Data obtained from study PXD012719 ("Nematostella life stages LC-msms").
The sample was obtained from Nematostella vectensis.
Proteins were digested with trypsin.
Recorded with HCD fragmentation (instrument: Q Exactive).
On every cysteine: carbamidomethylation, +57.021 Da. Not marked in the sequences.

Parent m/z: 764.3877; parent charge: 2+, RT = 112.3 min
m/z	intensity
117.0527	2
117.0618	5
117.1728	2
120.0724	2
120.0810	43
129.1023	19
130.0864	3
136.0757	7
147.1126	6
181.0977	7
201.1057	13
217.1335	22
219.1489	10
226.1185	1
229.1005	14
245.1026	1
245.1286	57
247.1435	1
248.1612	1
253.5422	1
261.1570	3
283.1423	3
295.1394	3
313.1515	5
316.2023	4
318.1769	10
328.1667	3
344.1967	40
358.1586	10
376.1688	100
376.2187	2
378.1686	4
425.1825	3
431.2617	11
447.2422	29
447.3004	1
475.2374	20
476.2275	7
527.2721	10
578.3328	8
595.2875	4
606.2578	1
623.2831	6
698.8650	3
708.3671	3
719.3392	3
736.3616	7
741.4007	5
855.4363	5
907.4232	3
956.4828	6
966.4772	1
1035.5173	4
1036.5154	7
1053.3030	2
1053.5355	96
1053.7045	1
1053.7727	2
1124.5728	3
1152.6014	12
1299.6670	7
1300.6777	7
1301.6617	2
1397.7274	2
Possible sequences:
- MPFVPTNYFLGNK | 99%
PTMs: none
Error: +1.1 ppm
Intensity explained: 89%
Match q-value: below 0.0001
Residues whose order the peaks leave open: N7-Y8
Explained peaks: y(1) (147.1126), y(2) (261.1570), y(3) (318.1769), y(4) (431.2617), y(5) (578.3328), y(7) (855.4363), y(8) (956.4828), y(9) (1053.5355), y(9)++ (527.2721), y(10) (1152.6014), y(11) (1299.6670), y(12)++ (698.8650), b(2) (229.1005), b(3) (376.1688), b(4) (475.2374), y(1)-H2O (129.1023), y(1)-NH3 (130.0864), y(9)-H2O (1035.5173), y(9)-NH3 (1036.5154), b(3)-H2O (358.1586), a(2) (201.1057), a(4) (447.2422), internal PF-CO (217.1335), internal FV-CO (219.1489), internal PF (245.1286), internal FV (247.1435), internal PTN-H2O (295.1394), internal PTN (313.1515), internal PFV (344.1967), internal NYF (425.1825), internal PTNYF (623.2831), internal PTNYFL (736.3616), immonium F (120.0810), immonium Y (136.0757), y(11) M+1 (1300.6777)